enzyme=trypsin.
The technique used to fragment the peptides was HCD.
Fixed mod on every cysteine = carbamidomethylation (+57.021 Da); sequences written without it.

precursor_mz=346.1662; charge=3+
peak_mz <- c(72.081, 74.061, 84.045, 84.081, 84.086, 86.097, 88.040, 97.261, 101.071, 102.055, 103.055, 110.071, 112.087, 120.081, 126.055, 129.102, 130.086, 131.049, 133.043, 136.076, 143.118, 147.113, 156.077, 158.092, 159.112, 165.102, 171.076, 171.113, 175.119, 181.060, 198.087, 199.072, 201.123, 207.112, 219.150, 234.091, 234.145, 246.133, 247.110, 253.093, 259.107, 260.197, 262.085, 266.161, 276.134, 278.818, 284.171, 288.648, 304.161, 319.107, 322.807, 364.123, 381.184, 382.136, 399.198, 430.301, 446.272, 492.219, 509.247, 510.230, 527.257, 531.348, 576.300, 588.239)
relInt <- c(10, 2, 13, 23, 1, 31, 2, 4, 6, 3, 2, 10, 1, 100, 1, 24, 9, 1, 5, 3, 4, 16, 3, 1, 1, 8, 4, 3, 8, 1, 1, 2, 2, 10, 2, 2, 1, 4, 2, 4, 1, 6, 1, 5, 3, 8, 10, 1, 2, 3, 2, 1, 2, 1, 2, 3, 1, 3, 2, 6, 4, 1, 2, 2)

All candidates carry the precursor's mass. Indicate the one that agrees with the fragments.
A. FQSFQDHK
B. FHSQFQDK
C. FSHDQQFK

Option A. Tally of matched b and y ions: 8 for A, 2 for B and 2 for C.

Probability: 99%
Assigned peaks: y1++ (74.06), immonium Q-NH3 (84.05), immonium K-NH3 (84.08), immonium D (88.04), immonium Q (101.07), immonium H (110.07), immonium F (120.08), y1-H2O (129.10), y1-NH3 (130.09), y1 (147.11), internal-DH (253.09), b2-NH3 (259.11), y2-H2O (266.16), b2 (276.13), y2 (284.17), y6++ (381.18), y3 (399.20), b4-H2O (492.22), y4-H2O (509.25), b4 (510.23), y4 (527.26)